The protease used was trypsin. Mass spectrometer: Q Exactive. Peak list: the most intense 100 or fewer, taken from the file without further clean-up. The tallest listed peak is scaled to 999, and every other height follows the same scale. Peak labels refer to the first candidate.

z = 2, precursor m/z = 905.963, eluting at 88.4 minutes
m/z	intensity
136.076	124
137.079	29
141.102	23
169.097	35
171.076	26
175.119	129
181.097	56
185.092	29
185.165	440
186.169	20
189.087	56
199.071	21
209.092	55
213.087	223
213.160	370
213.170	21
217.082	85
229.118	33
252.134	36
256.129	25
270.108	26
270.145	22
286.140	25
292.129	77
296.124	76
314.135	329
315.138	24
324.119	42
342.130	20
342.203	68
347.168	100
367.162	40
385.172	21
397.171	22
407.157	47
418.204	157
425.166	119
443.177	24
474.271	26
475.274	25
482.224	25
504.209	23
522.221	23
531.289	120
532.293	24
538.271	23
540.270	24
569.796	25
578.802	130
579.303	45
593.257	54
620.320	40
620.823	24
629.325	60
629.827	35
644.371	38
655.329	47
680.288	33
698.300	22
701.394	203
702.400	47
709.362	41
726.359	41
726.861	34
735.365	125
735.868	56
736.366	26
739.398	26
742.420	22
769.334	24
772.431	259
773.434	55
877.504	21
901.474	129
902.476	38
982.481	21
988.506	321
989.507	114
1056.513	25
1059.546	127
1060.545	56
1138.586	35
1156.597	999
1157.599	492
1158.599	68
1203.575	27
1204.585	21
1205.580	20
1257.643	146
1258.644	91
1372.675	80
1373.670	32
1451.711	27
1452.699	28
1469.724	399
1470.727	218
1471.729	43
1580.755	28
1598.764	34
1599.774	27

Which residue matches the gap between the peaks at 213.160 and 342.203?
The gap comes to 129.043. The residue that fits is glutamate (E), residue mass 129.043.

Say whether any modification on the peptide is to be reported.
Nope.

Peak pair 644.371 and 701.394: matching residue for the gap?
The gap comes to 57.023. The residue that fits is glycine (G), residue mass 57.021.

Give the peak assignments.
175.12 -> y1 | 347.17 -> y3 | 418.20 -> y4 | 531.29 -> y5 | 644.37 -> y6 | 701.39 -> y7 | 772.43 -> y8 | 901.47 -> y9 | 988.51 -> y10 | 1059.55 -> y11 | 1156.60 -> y12 | 578.80 -> y12^2 | 1257.64 -> y13 | 629.33 -> y13^2 | 1372.68 -> y14 | 1469.72 -> y15 | 735.37 -> y15^2 | 1598.76 -> y16 | 213.16 -> b2 | 342.20 -> b3 | 655.33 -> b6 | 1138.59 -> y12-H2O | 569.80 -> y12-H2O^2 | 620.32 -> y13-H2O^2 | 1451.71 -> y15-H2O | 1452.70 -> y15-NH3 | 726.36 -> y15-H2O^2 | 1580.76 -> y16-H2O | 185.17 -> a2 | 141.10 -> int PA-CO | 169.10 -> int PA | 185.09 -> int PD-CO | 189.09 -> int DT-CO | 199.07 -> int DT-H2O | 213.09 -> int PD | 217.08 -> int DT | 229.12 -> int VE | 252.13 -> int TPA-H2O | 256.13 -> int PAS | 270.15 -> int TPA | 296.12 -> int PDT-H2O | 314.14 -> int PDT | 324.12 -> int EPD-H2O | 342.13 -> int EPD | 385.17 -> int DTPA | 443.18 -> int EPDT | 482.22 -> int PDTPA | 186.17 -> a2 M+1 | 315.14 -> int PDT M+1 | 532.29 -> y5 M+1 | 579.30 -> y12^2 M+1 | 620.82 -> y13-H2O^2 M+1 | 629.83 -> y13^2 M+1 | 702.40 -> y7 M+1 | 726.86 -> y15-H2O^2 M+1 | 735.87 -> y15^2 M+1 | 736.37 -> y15^2 M+2 | 773.43 -> y8 M+1 | 902.48 -> y9 M+1 | 989.51 -> y10 M+1 | 1060.55 -> y11 M+1 | 1157.60 -> y12 M+1 | 1158.60 -> y12 M+2 | 1258.64 -> y13 M+1 | 1373.67 -> y14 M+1 | 1470.73 -> y15 M+1 | 1471.73 -> y15 M+2 | 1599.77 -> y16 M+1

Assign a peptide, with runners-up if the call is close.
LVEPDTPASEAGLLAGDR (99%)

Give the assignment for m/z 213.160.
At m/z 213.160: b2, corresponding to the first 2 residues (LV), charge 1+.

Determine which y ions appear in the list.
y1, y3, y4, y5, y6, y7, y8, y9, y10, y11, y12, y13, y14, y15 and y16.